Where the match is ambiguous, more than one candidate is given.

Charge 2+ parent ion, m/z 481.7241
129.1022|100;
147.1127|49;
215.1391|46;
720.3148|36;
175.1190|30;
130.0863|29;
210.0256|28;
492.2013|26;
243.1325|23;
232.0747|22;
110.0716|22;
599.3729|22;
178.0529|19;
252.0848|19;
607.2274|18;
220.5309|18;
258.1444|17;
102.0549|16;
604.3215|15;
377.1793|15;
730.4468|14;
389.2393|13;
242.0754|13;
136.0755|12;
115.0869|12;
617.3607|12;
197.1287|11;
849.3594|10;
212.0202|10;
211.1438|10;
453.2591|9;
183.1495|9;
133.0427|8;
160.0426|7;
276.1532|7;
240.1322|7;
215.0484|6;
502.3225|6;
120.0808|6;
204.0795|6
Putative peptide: LEIDDSDR (firm, 99%)
Elemental formula: C38H63N11O18 | Calculated mass: 961.4353 Da | Precursor error: -1.7 ppm | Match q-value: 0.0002
Identified fragments:
129.1022|100 unknown;
147.1127|49 unknown;
215.1391|46 a2;
720.3148|36 y6;
175.1190|30 y1;
130.0863|29 unknown;
210.0256|28 unknown;
492.2013|26 y4;
243.1325|23 b2;
232.0747|22 unknown;
110.0716|22 unknown;
599.3729|22 unknown;
178.0529|19 unknown;
252.0848|19 unknown;
607.2274|18 y5;
220.5309|18 unknown;
258.1444|17 unknown;
102.0549|16 imm(E);
604.3215|15 unknown;
377.1793|15 y3;
730.4468|14 unknown;
389.2393|13 unknown;
242.0754|13 unknown;
136.0755|12 unknown;
115.0869|12 unknown;
617.3607|12 unknown;
197.1287|11 unknown;
849.3594|10 y7;
212.0202|10 unknown;
211.1438|10 unknown;
453.2591|9 unknown;
183.1495|9 unknown;
133.0427|8 unknown;
160.0426|7 unknown;
276.1532|7 unknown;
240.1322|7 unknown;
215.0484|6 unknown;
502.3225|6 unknown;
120.0808|6 unknown;
204.0795|6 unknown

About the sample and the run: Digestion protease: trypsin. Spectrometer: Orbitrap Fusion. Charge deconvolution was applied to those fragments whose charge was readable.